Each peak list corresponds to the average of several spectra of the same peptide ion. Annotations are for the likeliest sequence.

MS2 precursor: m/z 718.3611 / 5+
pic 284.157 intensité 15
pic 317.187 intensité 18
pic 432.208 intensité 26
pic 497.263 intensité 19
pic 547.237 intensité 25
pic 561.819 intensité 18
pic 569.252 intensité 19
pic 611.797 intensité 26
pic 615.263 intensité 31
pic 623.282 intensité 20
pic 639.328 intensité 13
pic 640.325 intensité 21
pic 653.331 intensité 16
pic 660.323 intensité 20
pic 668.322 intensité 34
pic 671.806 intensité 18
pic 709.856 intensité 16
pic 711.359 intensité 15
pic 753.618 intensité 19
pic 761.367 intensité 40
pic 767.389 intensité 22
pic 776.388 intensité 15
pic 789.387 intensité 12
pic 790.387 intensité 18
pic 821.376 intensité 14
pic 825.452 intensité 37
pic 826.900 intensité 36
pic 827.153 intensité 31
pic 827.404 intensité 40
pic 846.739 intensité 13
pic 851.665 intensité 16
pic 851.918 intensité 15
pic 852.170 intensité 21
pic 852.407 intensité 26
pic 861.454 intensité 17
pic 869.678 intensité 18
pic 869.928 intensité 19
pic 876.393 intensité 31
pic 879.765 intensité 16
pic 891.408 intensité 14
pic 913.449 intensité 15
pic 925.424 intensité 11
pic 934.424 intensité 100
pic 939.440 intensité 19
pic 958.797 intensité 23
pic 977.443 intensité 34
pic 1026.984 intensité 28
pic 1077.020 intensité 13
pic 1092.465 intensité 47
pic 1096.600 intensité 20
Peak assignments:
mz,ion
934.424,y17^2
1092.465,y10
761.367,y7
977.443,y9
615.263,y11^2
876.393,y8
1026.984,y19^2
432.208,y4
852.407,b7
611.797,b11^2
547.237,y5
623.282,y17^3
660.323,y6
569.252,FFHH internal
671.806,y12^2
317.187,y3
879.765,y25^3
709.856,b13-H2O^2
284.157,b3
821.376,y15^2
639.328,PEVAEL internal
846.739,y24^3
789.387,y22^3
925.424,y17-H2O^2
Likeliest peptide: [Acetyl]-AAVFFHHVVGDLTVGKPEVAELHDTDTLDDAAR
Certainty: 99%
Matched intensity: 53%

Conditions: Derived from Zea mays. The method of fragmentation was CID.